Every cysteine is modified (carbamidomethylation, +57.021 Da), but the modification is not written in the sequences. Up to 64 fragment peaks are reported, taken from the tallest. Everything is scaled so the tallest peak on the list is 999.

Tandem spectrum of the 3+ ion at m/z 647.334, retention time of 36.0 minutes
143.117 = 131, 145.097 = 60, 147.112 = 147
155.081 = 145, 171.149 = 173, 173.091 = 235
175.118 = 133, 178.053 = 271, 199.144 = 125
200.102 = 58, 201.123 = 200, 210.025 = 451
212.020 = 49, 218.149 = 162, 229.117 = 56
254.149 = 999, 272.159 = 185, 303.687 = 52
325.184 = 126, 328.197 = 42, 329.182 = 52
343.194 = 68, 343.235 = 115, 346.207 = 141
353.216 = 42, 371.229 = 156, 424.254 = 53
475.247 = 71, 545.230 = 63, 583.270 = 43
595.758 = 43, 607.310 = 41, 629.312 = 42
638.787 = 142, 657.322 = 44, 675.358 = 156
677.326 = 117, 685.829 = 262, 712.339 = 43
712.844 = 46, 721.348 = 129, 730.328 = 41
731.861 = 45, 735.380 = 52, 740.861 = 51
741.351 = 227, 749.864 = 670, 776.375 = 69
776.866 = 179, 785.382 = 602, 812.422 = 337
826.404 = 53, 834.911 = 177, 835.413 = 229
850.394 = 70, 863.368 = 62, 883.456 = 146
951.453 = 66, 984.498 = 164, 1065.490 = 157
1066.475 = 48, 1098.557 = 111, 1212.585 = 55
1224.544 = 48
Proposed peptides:
1. ATVVAGAGTNNTAHSLEQAK (confidence 99%)
Mods: none | Elemental formula: C80H134N26O30 | Bond coverage: 17 of 19 | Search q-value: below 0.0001 | Protein: 4-hydroxy-tetrahydrodipicolinate synthase (dapA, A0A9R0P2A3) | Protein positions: 67-86 | Taxon: Amycolatopsis mediterranei | Measured neutral mass: 1938.980 Da
Explained peaks: a2 = 145.097, y1 = 147.112, b2-H2O = 155.081, internal VV-CO = 171.149, b2 = 173.091, internal VV = 199.144, internal QA = 200.102, y2-NH3 = 201.123, y2 = 218.149, b3-H2O = 254.149, b3 = 272.159, y3-H2O = 328.197, y3-NH3 = 329.182, a4 = 343.235, y3 = 346.207, b4-H2O = 353.216, b4 = 371.229, b5-H2O = 424.254, y4 = 475.247, y12++ = 657.322, y6 = 675.358, y13-NH3++ = 677.326, y13++ = 685.829, y14-H2O++ = 712.339, y14-NH3++ = 712.844, y14++ = 721.348, y15-H2O++ = 740.861, y15-NH3++ = 741.351, y15++ = 749.864, y16-H2O++ = 776.375, y16-NH3++ = 776.866, y16++ = 785.382, y7 = 812.422, y17-NH3++ = 826.404, y17++ = 834.911, y17++ isotope = 835.413, y8 = 883.456, y9 = 984.498, y10 = 1098.557, y11 = 1212.585

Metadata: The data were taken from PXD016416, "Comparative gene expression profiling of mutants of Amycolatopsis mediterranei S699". In terms of species, the sample is from Amycolatopsis mediterranei S699. Recorded for this sample: material: cells. The peptides come from proteins digested with trypsin. Instrument | Q Exactive.